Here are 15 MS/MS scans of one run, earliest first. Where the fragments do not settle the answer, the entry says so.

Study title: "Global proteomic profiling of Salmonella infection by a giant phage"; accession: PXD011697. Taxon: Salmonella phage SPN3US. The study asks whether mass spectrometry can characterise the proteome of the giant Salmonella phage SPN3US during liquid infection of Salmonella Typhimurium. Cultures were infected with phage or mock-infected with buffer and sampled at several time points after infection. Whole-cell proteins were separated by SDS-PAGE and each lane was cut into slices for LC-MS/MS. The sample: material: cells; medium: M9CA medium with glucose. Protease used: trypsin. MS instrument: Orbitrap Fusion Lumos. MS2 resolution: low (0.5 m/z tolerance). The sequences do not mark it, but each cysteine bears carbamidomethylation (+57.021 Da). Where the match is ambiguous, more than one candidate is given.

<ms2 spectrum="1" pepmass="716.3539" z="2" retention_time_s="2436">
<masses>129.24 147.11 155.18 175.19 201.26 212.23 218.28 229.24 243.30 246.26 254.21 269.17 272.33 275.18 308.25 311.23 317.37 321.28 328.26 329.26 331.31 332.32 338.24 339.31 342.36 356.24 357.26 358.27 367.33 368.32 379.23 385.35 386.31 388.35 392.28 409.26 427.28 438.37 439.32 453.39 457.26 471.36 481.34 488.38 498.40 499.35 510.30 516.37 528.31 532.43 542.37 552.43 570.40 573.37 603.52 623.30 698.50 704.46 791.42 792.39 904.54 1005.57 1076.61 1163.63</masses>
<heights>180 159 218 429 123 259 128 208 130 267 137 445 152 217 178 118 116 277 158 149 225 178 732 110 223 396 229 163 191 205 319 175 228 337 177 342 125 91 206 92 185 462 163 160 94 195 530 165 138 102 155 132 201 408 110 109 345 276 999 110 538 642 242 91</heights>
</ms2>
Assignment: (+26.02)-AGGGSATLSMGQAAAR (prob. 90%)
Residues whose order the peaks leave open: A1-G2
Peak identities:
- b2, 155.18
- y1, 175.19
- b3, 212.23
- y2-NH3, 229.24
- y2, 246.26
- b4, 269.17
- y3, 317.37
- a5, 328.26
- b5-H2O, 338.24
- b5, 356.24
- y4, 388.35
- b6-H2O, 409.26
- b6, 427.28
- y5-H2O, 498.40
- y5-NH3, 499.35
- b7-H2O, 510.30
- y5, 516.37
- b7, 528.31
- y6, 573.37
- b8-H2O, 623.30
- y7, 704.46
- y8, 791.42
- y8 isotope, 792.39
- y9, 904.54
- y10, 1005.57
- y11, 1076.61
- y12, 1163.63

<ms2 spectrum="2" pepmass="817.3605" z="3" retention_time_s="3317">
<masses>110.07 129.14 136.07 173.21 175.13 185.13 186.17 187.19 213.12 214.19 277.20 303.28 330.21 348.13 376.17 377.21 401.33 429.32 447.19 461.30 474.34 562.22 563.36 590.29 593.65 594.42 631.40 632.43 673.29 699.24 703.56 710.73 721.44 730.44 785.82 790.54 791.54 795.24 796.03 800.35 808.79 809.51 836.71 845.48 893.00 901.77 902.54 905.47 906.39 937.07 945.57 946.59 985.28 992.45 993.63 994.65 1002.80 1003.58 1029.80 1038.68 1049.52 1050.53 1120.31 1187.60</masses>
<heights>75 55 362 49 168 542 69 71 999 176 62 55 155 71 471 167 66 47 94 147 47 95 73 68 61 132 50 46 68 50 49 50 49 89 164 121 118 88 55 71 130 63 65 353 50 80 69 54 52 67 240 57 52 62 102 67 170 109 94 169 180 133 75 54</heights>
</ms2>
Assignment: (+26.02)-ADYADSLTENGTHGSDSLESAQR (prob. 90%)
Residues whose order the peaks leave open: A1-D2, L7-H13, G14-S15, S17-L18, S20-A21
Peak identities:
- immonium H, 110.07
- immonium Y, 136.07
- y1, 175.13
- a2, 185.13
- b2, 213.12
- y2, 303.28
- a3, 348.13
- b3, 376.17
- b3 isotope, 377.21
- b4, 447.19
- y4, 461.30
- b5, 562.22
- y5, 590.29
- y7, 790.54
- y17^2+, 901.77
- y8, 905.47
- y19-H2O^2+, 993.63
- y19^2+, 1002.80
- y10, 1049.52
- y10 isotope, 1050.53

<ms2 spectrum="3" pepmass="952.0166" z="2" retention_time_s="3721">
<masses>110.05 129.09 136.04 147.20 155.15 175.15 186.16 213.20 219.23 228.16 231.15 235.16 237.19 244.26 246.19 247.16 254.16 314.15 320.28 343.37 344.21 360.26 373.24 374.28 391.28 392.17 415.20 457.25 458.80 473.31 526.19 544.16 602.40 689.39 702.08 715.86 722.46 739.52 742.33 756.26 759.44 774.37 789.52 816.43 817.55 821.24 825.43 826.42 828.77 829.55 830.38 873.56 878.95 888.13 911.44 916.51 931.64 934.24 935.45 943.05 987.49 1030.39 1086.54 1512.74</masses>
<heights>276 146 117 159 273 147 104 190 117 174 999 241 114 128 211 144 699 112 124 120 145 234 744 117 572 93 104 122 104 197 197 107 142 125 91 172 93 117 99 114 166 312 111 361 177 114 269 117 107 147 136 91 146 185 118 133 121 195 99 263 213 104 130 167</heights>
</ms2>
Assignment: (+26.02)-VKHPSEIVNVGDEINVK (prob. 75%)
Peak identities:
- immonium H, 110.05
- y1-H2O, 129.09
- y1, 147.20
- y2-H2O, 228.16
- b2-NH3, 237.19
- y2, 246.19
- b2, 254.16
- y3, 360.26
- b3-H2O, 373.24
- b3, 391.28
- b3 isotope, 392.17
- b8^2+, 458.80
- y4, 473.31
- y5, 602.40
- b13^2+, 715.86
- y7, 774.37
- a7, 789.52
- y15-H2O^2+, 816.43
- y15^2+, 825.43
- b15^2+, 829.55
- y8, 873.56
- b16^2+, 878.95
- b8, 916.51
- parent-H2O^2+, 943.05
- y9, 987.49
- y10, 1086.54
- y14, 1512.74

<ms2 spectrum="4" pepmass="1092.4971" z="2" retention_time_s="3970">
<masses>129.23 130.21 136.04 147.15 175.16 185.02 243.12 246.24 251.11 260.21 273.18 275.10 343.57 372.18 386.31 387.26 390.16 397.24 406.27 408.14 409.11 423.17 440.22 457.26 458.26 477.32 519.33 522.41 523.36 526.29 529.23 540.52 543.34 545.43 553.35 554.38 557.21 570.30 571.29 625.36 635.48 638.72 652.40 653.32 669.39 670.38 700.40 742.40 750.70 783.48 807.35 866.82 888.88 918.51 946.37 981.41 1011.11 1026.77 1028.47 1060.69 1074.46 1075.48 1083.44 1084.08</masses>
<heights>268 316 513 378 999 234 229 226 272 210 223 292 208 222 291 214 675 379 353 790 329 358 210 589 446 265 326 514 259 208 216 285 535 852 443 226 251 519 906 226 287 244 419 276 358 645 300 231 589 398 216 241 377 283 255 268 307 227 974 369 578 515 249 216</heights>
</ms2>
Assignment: EYDYLPEAAR(+0.98)EPDDLCVK (prob. 20%) or EYDYLPEAAREPDDLCVK isolated at M+1 (prob. 20%)
Peak identities for the leading candidate:
- y1-H2O, 129.23
- immonium Y, 136.04
- y1, 147.15
- y2, 246.24
- b2-H2O, 275.10
- b3-H2O, 390.16
- y3, 406.27
- b3, 408.14
- y4, 519.33
- b4, 571.29
- y14^2+, 807.35
- y15^2+, 888.88
- y16^2+, 946.37
- b8, 981.41
- parent-H2O^2+, 1083.44

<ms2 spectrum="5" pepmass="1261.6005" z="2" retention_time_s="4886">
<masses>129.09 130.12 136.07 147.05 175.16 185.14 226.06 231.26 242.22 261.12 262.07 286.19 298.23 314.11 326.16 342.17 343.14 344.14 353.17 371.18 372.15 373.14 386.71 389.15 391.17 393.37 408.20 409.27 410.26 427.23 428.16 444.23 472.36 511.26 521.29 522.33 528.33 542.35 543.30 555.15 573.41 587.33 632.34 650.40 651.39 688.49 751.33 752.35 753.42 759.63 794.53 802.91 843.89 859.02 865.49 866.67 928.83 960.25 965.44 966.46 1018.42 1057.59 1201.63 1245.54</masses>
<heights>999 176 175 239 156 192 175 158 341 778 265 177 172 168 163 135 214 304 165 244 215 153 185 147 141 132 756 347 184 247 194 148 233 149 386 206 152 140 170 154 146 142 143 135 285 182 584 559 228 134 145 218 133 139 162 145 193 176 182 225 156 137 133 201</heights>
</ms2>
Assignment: LKETTN(+0.98)NGQEDYYTITELFNK (prob. 45%) or LKETTNN(+0.98)GQEDYYTITELFNK (prob. 35%) or LKETTNNGQEDYYTITELFN(+0.98)K (prob. 10%)
Peak identities for the leading candidate:
- y1-H2O, 129.09
- immonium Y, 136.07
- y1, 147.05
- b2, 242.22
- y2, 261.12
- a3, 343.14
- b3-H2O, 353.17
- b3, 371.18
- y3-NH3, 391.17
- y3, 408.20
- a4, 444.23
- b4, 472.36
- y4, 521.29
- b5, 573.41
- y5-H2O, 632.34
- y5, 650.40
- y6, 751.33
- y8, 965.44

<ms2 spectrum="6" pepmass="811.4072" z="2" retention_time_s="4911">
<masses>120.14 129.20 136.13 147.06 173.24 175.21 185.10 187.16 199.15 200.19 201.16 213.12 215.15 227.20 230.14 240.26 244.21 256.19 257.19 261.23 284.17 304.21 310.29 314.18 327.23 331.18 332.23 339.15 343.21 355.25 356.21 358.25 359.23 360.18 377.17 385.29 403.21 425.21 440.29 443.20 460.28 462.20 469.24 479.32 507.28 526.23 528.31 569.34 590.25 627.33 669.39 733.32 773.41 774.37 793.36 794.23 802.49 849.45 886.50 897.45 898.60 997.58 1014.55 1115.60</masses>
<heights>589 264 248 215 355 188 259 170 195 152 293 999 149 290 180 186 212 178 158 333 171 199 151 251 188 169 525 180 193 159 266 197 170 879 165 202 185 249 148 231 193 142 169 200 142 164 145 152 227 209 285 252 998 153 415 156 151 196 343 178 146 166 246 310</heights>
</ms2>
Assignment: (+26.02)-EGFFTQLPTDELAK (prob. 90%)
Residues whose order the peaks leave open: E1-G2, P8-D10, L12-A13
Peak identities:
- immonium F, 120.14
- y1-H2O, 129.20
- y1, 147.06
- a2, 185.10
- y2-NH3, 201.16
- b2, 213.12
- y3-NH3, 314.18
- y3, 331.18
- a3, 332.23
- b3, 360.18
- y4, 460.28
- a4, 479.32
- b4, 507.28
- b5-H2O, 590.25
- y7, 773.41
- y7 isotope, 774.37
- parent-H2O^2+, 802.49
- b7, 849.45
- y8, 886.50
- y9, 1014.55
- y10, 1115.60

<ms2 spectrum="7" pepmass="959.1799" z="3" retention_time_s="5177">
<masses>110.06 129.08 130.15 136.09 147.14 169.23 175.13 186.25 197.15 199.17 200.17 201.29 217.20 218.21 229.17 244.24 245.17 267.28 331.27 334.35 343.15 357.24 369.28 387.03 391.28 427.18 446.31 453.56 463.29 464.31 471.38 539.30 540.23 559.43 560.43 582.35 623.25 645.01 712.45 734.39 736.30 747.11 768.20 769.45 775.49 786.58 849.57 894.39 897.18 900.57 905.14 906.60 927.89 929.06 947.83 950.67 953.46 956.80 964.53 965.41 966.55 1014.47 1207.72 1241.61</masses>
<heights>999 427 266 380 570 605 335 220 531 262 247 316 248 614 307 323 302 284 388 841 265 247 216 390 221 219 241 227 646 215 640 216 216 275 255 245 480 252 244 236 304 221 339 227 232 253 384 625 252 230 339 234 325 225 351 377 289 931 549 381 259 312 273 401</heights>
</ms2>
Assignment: (+26.02)-VAHECILDIRPLKEETGISELDIAK (prob. 90%)
Residues whose order the peaks leave open: V1-A2, R10-K13, E14-I18, S19-E20
Peak identities:
- immonium H, 110.06
- y1-H2O, 129.08
- y1, 147.14
- a2, 169.23
- b2, 197.15
- y2, 218.21
- y3, 331.27
- b3, 334.35
- y4, 446.31
- b4, 463.29
- b4 isotope, 464.31
- b9^2+, 539.30
- y5, 559.43
- b5, 623.25
- b6, 736.30
- y7, 775.49
- b13^2+, 786.58
- b7, 849.57
- b15-H2O^2+, 906.60
- parent-H2O^3+, 953.46
- y17^2+, 956.80
- b8, 964.53
- b8 isotope, 965.41
- y18^2+, 1014.47

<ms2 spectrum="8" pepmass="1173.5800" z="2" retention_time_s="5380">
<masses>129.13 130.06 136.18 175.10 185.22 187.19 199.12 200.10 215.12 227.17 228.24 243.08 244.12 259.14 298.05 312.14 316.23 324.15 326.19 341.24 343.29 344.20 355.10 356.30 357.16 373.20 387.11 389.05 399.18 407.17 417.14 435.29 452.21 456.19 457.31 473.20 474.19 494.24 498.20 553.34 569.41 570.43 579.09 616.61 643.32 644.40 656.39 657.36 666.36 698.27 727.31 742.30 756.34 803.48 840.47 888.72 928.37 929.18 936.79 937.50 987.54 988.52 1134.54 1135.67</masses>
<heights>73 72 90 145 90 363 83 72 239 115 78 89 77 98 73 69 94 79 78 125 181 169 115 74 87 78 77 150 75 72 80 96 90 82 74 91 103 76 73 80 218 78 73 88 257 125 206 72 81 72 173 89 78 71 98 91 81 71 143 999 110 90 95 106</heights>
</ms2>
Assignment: TLEEPPEQTWFFLASPEPAR isolated at M+1 (prob. 99%)
Elemental formula: C109H157N25O33; Residues whose order the peaks leave open: T1-L2, P6-W10, P16-E17, P18-A19
Peak identities:
- y1, 175.10
- a2, 187.19
- b2, 215.12
- a3, 316.23
- y3, 343.29
- b3, 344.20
- b4, 473.20
- y5, 569.41
- y6, 656.39
- y6 isotope, 657.36
- y7, 727.31
- y8, 840.47
- y15^2+, 888.72
- y9, 987.54
- y10, 1134.54

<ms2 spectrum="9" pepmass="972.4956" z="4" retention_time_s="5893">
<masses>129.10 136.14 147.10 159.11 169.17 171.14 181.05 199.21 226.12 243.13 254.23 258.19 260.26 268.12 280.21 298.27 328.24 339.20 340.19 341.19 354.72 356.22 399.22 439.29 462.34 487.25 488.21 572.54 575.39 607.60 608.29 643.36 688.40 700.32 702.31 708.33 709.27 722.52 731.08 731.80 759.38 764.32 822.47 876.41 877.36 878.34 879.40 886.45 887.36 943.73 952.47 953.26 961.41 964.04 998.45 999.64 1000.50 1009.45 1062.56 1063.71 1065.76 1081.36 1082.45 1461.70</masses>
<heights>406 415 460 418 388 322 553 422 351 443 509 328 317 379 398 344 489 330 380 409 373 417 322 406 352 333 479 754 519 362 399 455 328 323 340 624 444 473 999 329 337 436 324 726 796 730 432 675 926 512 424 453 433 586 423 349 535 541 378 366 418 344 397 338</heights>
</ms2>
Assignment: RPNPDQPAPVAAATQQ(+0.98)EMILPTVPDDATSDAIIMAIK (prob. 35%) or RPNPDQPAPVAAATQ(+0.98)QEMILPTVPDDATSDAIIMAIK (prob. 30%) or RPNPDQPAPVAAATQQEMILPTVPDDATSDAIIMAIK isolated at M+1 (prob. 10%) or RPN(+0.98)PDQPAPVAAATQQEMILPTVPDDATSDAIIMAIK (prob. 10%)
Peak identities for the leading candidate:
- a1 or y1-H2O, 129.10
- y1, 147.10
- a2, 226.12
- b2, 254.23
- y2, 260.26
- a3, 340.19
- b6^2+, 354.72
- y4, 462.34
- b9^2+, 487.25
- b11^2+, 572.54
- y5, 575.39
- b13^2+, 643.36
- y6, 688.40
- b6, 708.33
- y7, 759.38
- b16^2+, 822.47
- b8, 876.41
- b18^2+, 952.47
- y9, 961.41
- b19^2+, 1009.45
- y10, 1062.56
- b20^2+, 1065.76

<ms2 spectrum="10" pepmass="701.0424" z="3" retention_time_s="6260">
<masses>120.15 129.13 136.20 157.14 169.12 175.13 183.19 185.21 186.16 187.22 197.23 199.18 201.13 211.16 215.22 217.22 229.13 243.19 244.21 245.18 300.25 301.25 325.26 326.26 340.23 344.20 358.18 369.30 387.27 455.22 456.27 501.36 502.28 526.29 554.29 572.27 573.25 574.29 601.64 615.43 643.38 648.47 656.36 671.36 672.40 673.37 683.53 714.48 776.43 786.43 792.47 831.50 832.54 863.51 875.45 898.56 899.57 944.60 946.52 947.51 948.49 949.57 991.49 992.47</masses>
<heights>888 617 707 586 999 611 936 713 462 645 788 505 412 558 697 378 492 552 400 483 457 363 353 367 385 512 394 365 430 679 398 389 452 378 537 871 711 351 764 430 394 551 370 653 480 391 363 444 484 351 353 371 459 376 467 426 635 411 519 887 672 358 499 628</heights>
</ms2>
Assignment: no reliable match

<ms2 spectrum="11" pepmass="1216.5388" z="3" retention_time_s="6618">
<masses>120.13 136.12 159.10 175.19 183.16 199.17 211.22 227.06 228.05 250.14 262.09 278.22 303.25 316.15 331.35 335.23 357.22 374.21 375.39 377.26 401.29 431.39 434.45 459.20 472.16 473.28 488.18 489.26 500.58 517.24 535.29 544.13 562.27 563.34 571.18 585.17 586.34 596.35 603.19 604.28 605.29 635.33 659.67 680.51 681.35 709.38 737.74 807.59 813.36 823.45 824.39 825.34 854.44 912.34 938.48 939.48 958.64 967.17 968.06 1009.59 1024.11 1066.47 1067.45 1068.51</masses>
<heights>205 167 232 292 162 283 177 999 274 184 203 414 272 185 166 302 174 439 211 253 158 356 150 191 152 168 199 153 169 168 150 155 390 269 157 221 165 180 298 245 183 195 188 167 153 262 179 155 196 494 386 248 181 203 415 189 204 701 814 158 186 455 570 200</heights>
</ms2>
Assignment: NYGVTYDVTSWTDVLPEFGGDTYGADNFMQQR isolated at M+1 (prob. 80%)
Peak identities:
- immonium F, 120.13
- immonium Y, 136.12
- immonium W, 159.10
- y1, 175.19
- a2, 250.14
- b2, 278.22
- y2, 303.25
- b3, 335.23
- y3, 431.39
- b5, 535.29
- y4, 562.27
- y5, 709.38
- b7, 813.36
- y6, 823.45
- y7, 938.48
- y7 isotope, 939.48
- y17^2+, 967.17
- y8, 1009.59
- y9, 1066.47

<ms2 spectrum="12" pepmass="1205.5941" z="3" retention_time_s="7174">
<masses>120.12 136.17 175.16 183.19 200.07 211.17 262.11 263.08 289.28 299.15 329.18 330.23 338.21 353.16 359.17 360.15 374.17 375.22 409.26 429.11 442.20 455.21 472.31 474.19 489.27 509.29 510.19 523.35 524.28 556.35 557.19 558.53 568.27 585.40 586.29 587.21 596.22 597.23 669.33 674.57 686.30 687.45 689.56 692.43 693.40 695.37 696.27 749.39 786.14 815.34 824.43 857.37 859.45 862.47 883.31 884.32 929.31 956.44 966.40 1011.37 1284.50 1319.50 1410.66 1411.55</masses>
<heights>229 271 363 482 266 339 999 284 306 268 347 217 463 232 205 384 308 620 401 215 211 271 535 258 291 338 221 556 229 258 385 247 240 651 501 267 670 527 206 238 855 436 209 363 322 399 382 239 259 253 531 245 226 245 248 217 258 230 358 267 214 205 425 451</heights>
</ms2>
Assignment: AGLSAADYTMQVLKSGAIRFACERPDSGHNHPR isolated at M+2 (prob. 85%) or FNLPIPTATGGATQSGYLTLNLPEM(+15.99)WEVSGYNR isolated at M+1 (prob. 5%)
Elemental formula: C153H242N50O48S2; Residues whose order the peaks leave open: A1-S4, A5-Y8, T9-S27, G28-H29, H31-P32
Peak identities for the leading candidate:
- immonium F, 120.12
- immonium Y, 136.17
- y1, 175.16
- b4, 329.18
- y6^2+, 359.17
- y3, 409.26
- y4, 523.35
- y4 isotope, 524.28
- b7-H2O, 568.27
- b8, 749.39

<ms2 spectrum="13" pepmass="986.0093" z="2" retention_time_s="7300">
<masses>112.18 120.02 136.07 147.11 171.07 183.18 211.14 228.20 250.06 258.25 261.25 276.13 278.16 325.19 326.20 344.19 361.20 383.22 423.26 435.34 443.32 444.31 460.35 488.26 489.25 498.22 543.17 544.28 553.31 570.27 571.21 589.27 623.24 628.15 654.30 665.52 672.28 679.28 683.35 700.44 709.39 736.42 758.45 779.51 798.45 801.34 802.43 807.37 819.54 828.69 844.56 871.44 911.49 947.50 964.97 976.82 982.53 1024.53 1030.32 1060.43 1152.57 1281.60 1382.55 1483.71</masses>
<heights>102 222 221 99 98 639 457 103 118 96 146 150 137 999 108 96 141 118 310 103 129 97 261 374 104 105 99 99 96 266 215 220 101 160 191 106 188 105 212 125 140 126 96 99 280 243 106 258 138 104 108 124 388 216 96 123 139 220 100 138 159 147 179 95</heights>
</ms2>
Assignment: (+26.02)-ALNYTTEQILDLFFEK (prob. 90%)
Residues whose order the peaks leave open: A1-L2
Peak identities:
- immonium F, 120.02
- immonium Y, 136.07
- y1, 147.11
- a2, 183.18
- b2, 211.14
- y2, 276.13
- b3, 325.19
- y3, 423.26
- b4, 488.26
- b4 isotope, 489.25
- y4-NH3, 553.31
- y4, 570.27
- b5, 589.27
- b6-H2O, 672.28
- y5, 683.35
- y6, 798.45
- b7-H2O, 801.34
- y7, 911.49
- b8, 947.50
- y8, 1024.53
- b9, 1060.43
- y9, 1152.57
- y10, 1281.60
- y12, 1483.71

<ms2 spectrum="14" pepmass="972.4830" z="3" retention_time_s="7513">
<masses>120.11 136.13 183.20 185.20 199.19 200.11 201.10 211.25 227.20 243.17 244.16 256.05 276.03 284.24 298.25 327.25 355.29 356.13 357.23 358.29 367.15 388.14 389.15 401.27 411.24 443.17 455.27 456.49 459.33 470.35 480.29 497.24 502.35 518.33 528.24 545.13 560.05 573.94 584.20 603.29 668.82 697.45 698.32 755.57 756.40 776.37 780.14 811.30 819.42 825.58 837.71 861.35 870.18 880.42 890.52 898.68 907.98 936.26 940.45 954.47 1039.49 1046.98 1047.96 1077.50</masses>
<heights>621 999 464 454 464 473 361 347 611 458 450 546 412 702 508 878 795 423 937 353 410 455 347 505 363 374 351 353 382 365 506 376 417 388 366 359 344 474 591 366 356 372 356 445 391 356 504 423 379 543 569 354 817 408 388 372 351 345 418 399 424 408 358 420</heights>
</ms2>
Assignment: unknown

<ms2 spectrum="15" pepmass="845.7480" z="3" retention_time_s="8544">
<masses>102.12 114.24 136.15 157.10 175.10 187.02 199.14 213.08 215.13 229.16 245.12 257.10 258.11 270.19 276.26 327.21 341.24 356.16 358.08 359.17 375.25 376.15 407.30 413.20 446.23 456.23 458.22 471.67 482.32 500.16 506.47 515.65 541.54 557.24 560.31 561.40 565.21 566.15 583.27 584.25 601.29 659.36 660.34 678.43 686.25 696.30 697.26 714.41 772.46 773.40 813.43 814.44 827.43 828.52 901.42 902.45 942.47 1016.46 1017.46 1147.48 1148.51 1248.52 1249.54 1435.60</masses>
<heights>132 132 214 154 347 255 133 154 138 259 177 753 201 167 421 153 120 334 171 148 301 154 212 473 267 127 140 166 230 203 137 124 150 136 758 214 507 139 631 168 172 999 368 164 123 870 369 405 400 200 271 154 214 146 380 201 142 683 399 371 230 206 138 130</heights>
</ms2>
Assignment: none found